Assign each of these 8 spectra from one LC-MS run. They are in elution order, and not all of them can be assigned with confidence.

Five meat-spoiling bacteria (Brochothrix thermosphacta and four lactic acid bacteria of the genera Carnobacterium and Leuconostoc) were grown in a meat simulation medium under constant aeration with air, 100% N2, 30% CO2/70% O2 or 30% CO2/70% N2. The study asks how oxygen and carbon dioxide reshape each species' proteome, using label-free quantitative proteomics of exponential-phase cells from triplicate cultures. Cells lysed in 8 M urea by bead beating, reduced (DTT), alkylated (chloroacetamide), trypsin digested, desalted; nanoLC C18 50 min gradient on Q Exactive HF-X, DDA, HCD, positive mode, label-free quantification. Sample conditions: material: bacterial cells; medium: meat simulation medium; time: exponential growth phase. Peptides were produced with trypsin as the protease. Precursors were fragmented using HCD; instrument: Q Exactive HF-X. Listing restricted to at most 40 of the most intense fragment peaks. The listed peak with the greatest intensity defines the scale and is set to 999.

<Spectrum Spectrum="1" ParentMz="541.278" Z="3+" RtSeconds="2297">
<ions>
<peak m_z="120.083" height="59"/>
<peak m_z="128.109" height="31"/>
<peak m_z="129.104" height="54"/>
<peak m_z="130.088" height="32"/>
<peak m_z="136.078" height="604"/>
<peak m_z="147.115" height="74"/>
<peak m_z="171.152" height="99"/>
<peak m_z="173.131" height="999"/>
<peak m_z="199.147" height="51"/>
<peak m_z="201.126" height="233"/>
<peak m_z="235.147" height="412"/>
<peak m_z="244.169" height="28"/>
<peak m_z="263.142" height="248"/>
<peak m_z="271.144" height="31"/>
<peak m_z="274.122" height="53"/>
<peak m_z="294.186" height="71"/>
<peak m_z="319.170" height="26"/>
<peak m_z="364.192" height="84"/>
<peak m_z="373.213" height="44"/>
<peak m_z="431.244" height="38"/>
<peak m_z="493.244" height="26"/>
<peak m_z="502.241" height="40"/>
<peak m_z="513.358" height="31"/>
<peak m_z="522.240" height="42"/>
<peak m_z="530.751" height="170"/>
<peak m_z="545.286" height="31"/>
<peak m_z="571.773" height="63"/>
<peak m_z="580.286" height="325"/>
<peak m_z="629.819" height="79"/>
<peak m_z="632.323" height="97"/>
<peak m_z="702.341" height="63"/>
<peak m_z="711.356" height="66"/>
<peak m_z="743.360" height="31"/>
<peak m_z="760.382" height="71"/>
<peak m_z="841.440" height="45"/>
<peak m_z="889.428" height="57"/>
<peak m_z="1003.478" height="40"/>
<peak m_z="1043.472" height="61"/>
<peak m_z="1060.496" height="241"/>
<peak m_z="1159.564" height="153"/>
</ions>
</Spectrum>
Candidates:
  SLYVVGNEQSNHFK (prob. 0.99)
Calculated monoisotopic mass: 1620.7896 Da
Explained intensity: 93%
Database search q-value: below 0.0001
Peak annotations: 147.115 (y1); 294.186 (y2); 431.244 (y3); 545.286 (y4); 632.323 (y5); 760.382 (y6); 889.428 (y7); 1003.478 (y8); 502.241 (y8(2+)); 1060.496 (y9); 530.751 (y9(2+)); 1159.564 (y10); 580.286 (y10(2+)); 629.819 (y11(2+)); 711.356 (y12(2+)); 201.126 (b2); 364.192 (b3); 129.104 (y1-18); 130.088 (y1-17); 743.360 (y6-17); 1043.472 (y9-17); 522.240 (y9-17(2+)); 571.773 (y10-17(2+)); 173.131 (a2); 171.152 (int. VV-28); 199.147 (int. VV); 235.147 (int. YV-28); 263.142 (int. YV); 271.144 (int. VGN); 120.083 (immonium F); 136.078 (immonium Y)

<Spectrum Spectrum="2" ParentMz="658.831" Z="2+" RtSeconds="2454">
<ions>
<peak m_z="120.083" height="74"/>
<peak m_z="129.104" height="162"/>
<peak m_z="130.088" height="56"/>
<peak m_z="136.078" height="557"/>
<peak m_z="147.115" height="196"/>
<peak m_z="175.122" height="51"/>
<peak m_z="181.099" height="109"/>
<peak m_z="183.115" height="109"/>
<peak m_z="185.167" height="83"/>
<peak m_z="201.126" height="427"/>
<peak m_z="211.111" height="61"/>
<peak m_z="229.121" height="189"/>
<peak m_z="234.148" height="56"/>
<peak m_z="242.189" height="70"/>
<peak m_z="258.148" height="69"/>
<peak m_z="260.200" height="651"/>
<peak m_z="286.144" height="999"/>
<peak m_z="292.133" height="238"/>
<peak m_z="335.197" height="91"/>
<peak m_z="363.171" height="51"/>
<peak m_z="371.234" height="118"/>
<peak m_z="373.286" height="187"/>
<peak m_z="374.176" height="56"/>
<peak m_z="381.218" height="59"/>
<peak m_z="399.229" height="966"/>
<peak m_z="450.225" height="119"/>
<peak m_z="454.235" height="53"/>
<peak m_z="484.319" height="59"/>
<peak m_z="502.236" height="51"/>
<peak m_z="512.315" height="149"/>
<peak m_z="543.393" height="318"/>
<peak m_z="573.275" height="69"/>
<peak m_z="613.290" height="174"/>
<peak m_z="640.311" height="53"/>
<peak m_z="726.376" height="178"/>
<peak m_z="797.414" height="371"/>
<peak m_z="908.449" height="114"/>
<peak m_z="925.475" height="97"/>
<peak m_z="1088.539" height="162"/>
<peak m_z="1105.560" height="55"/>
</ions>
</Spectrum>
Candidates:
  EVYQALYDTSK (prob. 0.99)
Calculated monoisotopic mass: 1315.6296 Da
Explained intensity: 43%
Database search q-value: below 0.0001
Peak annotations: 147.115 (y1); 234.148 (y2); 335.197 (y3); 450.225 (y4); 613.290 (y5); 726.376 (y6); 797.414 (y7); 925.475 (y8); 1088.539 (y9); 229.121 (b2); 129.104 (y1-18); 130.088 (y1-17); 908.449 (y8-17); 454.235 (y8-18(2+)); 211.111 (b2-18); 374.176 (b3-18); 502.236 (b4-18); 573.275 (b5-18); 201.126 (a2); 363.171 (int. YQA); 136.078 (immonium Y)

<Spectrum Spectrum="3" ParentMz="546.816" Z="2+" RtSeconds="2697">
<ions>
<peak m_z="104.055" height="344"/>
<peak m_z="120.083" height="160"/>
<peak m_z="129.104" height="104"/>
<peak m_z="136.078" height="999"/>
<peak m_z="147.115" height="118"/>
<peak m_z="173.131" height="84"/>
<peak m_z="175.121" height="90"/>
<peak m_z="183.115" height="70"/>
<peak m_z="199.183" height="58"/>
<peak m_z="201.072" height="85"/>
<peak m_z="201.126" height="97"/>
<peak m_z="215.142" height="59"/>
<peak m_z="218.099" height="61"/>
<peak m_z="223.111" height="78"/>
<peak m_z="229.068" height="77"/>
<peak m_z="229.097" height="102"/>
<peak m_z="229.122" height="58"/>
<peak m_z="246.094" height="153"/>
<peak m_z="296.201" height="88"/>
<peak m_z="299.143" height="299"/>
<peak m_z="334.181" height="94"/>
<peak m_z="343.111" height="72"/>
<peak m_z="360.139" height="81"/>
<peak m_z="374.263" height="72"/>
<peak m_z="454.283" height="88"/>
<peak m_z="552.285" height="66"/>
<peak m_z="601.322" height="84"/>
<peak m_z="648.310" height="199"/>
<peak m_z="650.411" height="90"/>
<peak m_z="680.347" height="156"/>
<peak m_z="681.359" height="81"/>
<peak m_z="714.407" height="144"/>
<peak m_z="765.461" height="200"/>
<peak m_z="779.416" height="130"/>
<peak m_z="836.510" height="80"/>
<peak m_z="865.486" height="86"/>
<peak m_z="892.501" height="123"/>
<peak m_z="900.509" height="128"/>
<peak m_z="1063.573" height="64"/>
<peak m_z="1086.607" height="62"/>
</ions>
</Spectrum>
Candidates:
  VTLVQTEFR (prob. 0.99)
Calculated monoisotopic mass: 1091.5975 Da
Explained intensity: 20%
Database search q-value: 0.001
Protein's organism: Carnobacterium divergens
Peak annotations: 175.121 (y1); 552.285 (y4); 680.347 (y5); 779.416 (y6); 892.501 (y7); 201.126 (b2); 183.115 (b2-18); 296.201 (b3-18); 173.131 (a2); 120.083 (immonium F)
Probable second peptide in the scan: MNNMSYSVLM[Oxidation]HGLK (3+, m/z 547.60): 147.115 (y1); 246.094 (b2); 360.139 (b3); 454.283 (y4); 601.322 (y5); 714.407 (y6); 900.509 (y8); 1063.573 (y9)

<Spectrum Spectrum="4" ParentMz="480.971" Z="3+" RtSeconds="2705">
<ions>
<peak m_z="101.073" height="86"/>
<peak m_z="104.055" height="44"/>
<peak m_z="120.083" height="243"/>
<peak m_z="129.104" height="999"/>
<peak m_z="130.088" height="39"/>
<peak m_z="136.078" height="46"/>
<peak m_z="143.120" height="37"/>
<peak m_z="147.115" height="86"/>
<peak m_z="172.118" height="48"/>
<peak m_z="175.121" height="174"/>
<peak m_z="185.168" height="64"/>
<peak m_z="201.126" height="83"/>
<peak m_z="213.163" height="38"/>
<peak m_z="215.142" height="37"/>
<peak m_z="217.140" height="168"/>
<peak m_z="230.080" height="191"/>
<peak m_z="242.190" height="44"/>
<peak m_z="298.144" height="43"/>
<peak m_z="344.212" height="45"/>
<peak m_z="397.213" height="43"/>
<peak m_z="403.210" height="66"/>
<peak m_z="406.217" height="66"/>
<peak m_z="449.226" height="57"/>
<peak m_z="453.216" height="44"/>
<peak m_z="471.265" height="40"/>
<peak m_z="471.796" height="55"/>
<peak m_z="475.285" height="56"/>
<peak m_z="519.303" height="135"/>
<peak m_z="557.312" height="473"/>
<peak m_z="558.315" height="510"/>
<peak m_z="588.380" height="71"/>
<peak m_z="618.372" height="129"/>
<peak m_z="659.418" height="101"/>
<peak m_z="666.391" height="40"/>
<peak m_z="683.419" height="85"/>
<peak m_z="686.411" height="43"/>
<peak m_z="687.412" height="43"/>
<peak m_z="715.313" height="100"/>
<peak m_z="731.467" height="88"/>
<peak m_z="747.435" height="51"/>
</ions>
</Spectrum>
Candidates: not identified

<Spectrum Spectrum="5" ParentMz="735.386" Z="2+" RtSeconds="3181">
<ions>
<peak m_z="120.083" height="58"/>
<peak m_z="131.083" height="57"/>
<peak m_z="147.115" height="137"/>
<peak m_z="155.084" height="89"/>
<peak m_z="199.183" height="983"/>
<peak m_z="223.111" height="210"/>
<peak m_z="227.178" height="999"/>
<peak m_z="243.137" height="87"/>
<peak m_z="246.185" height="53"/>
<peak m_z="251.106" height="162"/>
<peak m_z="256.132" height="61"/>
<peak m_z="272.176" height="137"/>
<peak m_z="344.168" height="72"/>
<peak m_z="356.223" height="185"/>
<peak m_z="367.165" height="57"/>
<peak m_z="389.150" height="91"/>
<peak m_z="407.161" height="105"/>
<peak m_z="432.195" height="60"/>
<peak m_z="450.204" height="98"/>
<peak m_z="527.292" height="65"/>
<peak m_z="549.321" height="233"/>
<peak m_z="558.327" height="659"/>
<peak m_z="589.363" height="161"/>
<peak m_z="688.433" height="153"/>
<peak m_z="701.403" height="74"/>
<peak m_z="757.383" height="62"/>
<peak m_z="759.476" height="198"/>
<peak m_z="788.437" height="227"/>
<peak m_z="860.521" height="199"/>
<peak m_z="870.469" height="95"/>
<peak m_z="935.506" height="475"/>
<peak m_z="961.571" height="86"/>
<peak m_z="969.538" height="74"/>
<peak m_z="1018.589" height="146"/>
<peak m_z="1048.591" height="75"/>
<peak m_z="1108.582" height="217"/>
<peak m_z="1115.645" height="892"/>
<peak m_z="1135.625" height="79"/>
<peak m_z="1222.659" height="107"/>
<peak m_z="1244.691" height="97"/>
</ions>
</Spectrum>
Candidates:
  ITM[Oxidation]PLTETFWSK (prob. 0.60)
  anything else (prob. 0.40)
Peak annotations: 147.115 (y1); 1108.582 (y9); 344.168 (b3-18); 120.083 (immonium F)

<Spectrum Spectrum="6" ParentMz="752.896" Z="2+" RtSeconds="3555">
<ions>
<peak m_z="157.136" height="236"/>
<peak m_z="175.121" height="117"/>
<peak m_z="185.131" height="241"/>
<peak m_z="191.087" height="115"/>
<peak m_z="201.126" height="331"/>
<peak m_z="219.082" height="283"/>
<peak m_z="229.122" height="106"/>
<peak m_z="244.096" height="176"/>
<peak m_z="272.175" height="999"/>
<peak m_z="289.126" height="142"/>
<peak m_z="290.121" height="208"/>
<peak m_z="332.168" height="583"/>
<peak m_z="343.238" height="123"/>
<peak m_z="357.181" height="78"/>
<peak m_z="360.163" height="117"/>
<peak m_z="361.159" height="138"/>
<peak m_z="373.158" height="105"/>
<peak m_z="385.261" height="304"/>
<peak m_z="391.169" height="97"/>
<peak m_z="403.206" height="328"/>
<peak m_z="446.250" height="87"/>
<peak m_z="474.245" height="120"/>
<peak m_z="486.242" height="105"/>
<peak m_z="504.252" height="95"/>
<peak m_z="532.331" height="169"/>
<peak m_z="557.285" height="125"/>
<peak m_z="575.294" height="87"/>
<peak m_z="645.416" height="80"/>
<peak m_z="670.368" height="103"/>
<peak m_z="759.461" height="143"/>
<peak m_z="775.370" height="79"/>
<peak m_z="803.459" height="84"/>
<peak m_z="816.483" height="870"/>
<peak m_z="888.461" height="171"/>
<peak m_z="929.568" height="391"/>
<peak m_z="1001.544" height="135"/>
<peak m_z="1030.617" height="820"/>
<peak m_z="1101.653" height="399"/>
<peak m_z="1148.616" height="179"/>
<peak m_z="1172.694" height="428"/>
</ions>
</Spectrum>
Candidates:
  GGEIFILDMGEPVK (prob. 0.90)
Calculated monoisotopic mass: 1503.7643 Da
Explained intensity: 12%
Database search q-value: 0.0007
Peak annotations: 343.238 (y3); 775.370 (y7); 888.461 (y8); 1001.544 (y9); 1148.616 (y10); 244.096 (b3); 357.181 (b4); 504.252 (b5); 486.242 (b5-18)
Probable second peptide in the scan: AIM[Oxidation]AATLGNLFIPR (2+, m/z 752.43): 175.121 (y1); 185.131 (b2); 272.175 (y2); 332.168 (b3); 385.261 (y3); 403.206 (b4); 474.245 (b5); 532.331 (y4); 575.294 (b6); 645.416 (y5); 759.461 (y6); 816.483 (y7); 929.568 (y8); 1030.617 (y9); 1101.653 (y10); 1172.694 (y11)

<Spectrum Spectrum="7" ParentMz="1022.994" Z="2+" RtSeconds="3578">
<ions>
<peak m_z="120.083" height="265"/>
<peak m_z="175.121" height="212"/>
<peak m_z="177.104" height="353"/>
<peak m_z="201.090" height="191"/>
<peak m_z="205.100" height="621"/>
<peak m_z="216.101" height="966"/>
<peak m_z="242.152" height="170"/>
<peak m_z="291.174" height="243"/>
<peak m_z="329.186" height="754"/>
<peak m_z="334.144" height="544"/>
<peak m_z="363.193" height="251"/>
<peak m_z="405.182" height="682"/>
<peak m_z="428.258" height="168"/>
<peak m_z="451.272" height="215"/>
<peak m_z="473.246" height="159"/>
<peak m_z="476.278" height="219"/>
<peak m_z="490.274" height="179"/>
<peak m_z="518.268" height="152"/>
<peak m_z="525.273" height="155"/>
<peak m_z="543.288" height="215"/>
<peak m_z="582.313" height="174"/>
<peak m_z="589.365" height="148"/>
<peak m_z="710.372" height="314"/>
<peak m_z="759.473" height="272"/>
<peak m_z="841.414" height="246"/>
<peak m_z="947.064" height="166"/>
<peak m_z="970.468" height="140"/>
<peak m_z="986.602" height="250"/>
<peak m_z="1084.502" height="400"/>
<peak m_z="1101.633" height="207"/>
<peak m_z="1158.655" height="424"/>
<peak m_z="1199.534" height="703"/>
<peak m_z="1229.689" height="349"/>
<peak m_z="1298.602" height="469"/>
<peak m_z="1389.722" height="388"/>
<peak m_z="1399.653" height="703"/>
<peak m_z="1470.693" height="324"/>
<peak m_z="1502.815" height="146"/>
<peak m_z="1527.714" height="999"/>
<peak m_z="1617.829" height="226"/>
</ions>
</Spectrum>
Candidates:
  GFEALGATVDNEMGAMYLR (prob. 0.99)
Calculated monoisotopic mass: 2043.9394 Da
Explained intensity: 59%
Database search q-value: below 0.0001
Protein's organism: Carnobacterium divergens
Peak annotations: 175.121 (y1); 451.272 (y3); 582.313 (y4); 710.372 (y6); 841.414 (y7); 970.468 (y8); 1084.502 (y9); 1199.534 (y10); 1298.602 (y11); 1399.653 (y12); 1470.693 (y13); 1527.714 (y14); 205.100 (b2); 334.144 (b3); 405.182 (b4); 518.268 (b5); 177.104 (a2); 490.274 (a5); 201.090 (int. EA); 242.152 (int. ALG); 120.083 (immonium F)
Probable second peptide in the scan: SQIVDLC[Carbamidomethyl]AGNGAVGLLLSEK (2+, m/z 1022.56): 216.101 (b2); 329.186 (b3); 363.193 (y3); 428.258 (b4); 476.278 (y4); 543.288 (b5); 589.365 (y5); 759.473 (y7); 986.602 (y10)

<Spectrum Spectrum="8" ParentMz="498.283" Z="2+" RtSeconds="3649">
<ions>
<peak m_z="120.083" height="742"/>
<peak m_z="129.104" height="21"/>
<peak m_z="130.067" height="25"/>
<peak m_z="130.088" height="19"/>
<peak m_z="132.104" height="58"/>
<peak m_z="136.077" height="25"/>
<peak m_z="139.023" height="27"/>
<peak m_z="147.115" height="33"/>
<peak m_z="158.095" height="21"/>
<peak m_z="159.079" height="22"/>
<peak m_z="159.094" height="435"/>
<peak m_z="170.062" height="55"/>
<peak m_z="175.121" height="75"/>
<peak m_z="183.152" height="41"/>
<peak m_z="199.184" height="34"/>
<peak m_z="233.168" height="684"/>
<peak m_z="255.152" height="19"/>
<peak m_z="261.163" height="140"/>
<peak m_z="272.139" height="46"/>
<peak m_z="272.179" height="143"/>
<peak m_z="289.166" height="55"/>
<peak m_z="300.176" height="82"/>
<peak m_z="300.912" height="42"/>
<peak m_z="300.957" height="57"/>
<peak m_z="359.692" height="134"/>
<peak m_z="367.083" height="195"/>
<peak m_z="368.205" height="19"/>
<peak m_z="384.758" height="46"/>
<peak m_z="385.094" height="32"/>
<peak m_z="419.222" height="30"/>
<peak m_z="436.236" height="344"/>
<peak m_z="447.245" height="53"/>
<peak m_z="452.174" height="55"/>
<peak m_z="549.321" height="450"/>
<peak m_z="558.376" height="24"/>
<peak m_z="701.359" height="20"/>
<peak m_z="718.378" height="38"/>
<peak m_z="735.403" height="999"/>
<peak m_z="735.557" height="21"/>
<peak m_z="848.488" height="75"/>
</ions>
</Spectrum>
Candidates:
  FLWIFNR (prob. 0.99)
Calculated monoisotopic mass: 994.5389 Da
Explained intensity: 83%
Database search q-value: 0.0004
Protein's organism: Carnobacterium divergens
Peak annotations: 175.121 (y1); 289.166 (y2); 436.236 (y3); 549.321 (y4); 735.403 (y5); 368.205 (y5(2+)); 848.488 (y6); 261.163 (b2); 447.245 (b3); 158.095 (y1-17); 272.139 (y2-17); 718.378 (y5-17); 359.692 (y5-17(2+)); 233.168 (a2); 272.179 (int. LW-28); 300.176 (int. LW); 120.083 (immonium F); 159.094 (immonium W)